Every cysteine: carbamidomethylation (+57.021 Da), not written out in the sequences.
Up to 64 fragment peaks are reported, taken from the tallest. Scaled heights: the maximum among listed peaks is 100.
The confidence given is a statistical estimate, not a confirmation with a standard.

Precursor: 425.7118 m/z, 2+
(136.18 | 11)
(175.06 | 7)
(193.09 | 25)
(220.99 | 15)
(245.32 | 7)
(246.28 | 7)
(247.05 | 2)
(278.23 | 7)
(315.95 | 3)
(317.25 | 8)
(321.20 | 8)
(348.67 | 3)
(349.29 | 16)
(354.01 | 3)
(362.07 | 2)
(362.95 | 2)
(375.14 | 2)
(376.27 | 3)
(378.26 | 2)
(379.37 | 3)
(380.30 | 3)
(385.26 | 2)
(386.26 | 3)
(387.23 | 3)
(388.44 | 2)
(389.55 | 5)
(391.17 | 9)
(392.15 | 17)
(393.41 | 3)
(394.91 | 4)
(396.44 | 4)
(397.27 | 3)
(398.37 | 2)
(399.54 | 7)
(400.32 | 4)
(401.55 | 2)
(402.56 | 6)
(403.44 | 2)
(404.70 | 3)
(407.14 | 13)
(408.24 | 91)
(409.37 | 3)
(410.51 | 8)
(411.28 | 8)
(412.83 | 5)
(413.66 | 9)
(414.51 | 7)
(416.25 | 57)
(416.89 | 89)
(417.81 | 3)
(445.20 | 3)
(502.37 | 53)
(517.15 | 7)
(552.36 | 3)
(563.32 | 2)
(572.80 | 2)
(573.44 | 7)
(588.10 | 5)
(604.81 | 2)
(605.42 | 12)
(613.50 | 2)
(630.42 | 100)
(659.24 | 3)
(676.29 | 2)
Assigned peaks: 630.42 is y7, 416.89 is precursor-H2O(2+), 502.37 is y5, 193.09 is a2, 349.29 is b4, 605.42 is b7, 136.18 is immonium Y, 317.25 is y3, 321.20 is a4, 278.23 is b3, 246.28 is y2, 573.44 is y6
Peptide candidates:
#1 GYGAANAAR (high)
Formula: C35H55N13O12 | Calculated monoisotopic mass: 849.4093 Da | Precursor mass error: -0.3 ppm | Share of listed intensity explained: 48% | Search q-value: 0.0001 | Residues the ladder does not order: G1-Y2, A5-N6, A8-R9

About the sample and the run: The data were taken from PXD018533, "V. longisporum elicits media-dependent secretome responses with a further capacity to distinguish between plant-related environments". Taxon: Verticillium longisporum. Experimental condition: strain: Vl43; material: culture supernatant (exoproteome); medium: simulated xylem medium; time: 4 days in test medium after 4 days pre-culture. Protease for the digest: trypsin. Which instrument and fragmentation? LTQ Orbitrap Velos and CID. Fragment masses are of low resolution, good to about 0.5 m/z.